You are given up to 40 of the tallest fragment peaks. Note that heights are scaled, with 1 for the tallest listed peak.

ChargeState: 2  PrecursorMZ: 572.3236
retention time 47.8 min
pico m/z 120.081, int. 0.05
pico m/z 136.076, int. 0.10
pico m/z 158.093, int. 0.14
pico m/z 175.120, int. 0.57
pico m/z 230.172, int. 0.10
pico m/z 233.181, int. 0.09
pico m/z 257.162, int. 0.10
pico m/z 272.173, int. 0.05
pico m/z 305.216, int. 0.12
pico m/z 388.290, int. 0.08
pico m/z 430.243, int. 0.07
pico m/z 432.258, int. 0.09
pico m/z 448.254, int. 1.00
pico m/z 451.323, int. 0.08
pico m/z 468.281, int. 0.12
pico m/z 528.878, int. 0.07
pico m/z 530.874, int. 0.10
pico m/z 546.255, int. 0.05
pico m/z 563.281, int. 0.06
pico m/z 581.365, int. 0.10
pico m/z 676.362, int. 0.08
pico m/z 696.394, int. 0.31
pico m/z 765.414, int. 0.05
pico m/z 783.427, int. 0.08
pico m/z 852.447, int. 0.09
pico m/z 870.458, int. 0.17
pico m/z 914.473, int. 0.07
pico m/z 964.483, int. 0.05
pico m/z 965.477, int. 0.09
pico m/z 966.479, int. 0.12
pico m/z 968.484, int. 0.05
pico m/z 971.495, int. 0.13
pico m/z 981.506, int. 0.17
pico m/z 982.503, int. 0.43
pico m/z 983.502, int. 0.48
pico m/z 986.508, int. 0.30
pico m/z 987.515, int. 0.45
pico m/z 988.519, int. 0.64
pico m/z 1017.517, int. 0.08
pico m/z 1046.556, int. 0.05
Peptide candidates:
  (+304.21)-YLDSSVR - very strong
Elemental formula: C44[13C]7H83N11[15N]2O16 | Error: +6.1 ppm | Source protein: Muskelin (Mkln1, O89050) | Residues: 346-352 | Taxon: Mus musculus
Peak labels: y1 (175.12), y4 (448.25), y5 (563.28), y6 (676.36), b1 (468.28), b2 (581.37), b3 (696.39), b4 (783.43), b5 (870.46), y1-NH3 (158.09), y2-NH3 (257.16), y4-H2O (430.24), y5-NH3 (546.26), b4-H2O (765.41), b5-H2O (852.45), imm. Y (136.08), intact tag (305.22)

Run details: Species: Mus musculus. Experimental condition: run type: fraction series; material: cerebellum; fraction: 64. The peptides result from digestion with trypsin. Spectra from Orbitrap Exploris 480, fragmentation method HCD.